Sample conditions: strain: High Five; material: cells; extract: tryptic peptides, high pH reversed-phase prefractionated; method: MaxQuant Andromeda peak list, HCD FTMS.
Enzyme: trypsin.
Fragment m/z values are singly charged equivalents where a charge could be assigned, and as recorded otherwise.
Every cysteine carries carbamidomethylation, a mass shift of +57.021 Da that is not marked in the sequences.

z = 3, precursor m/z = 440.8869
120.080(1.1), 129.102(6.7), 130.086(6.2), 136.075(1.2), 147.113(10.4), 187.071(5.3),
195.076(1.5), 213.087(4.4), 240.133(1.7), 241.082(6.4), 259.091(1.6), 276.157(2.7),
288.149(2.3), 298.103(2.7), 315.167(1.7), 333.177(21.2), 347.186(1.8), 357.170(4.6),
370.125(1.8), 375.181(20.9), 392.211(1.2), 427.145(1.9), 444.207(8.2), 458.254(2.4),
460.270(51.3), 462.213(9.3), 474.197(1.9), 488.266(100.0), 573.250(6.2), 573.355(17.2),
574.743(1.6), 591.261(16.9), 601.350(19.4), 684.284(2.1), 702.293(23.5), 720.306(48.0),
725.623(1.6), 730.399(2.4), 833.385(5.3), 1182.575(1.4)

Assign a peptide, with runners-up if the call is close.
RMSLIEEEGEK (prob. 99%)

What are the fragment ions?
129.102: y1-18
130.086: y1-17
147.113: y1
187.071: int. EG
241.082: int. EE-18
259.091: int. EE
276.157: y2
288.149: b2
315.167: y3-18
333.177: y3
347.186: a3
357.170: b3-18
375.181: b3
444.207: y4-18
460.270: a4
488.266: b4
573.250: y5-18
573.355: a5
591.261: y5
601.350: b5
702.293: y6-18
720.306: y6
730.399: b6
833.385: y7

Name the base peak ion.
m/z 488.266 is identified as b4, representing the first 4 residues (RMSL), charge 1+.

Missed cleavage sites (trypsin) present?
1, located after R1.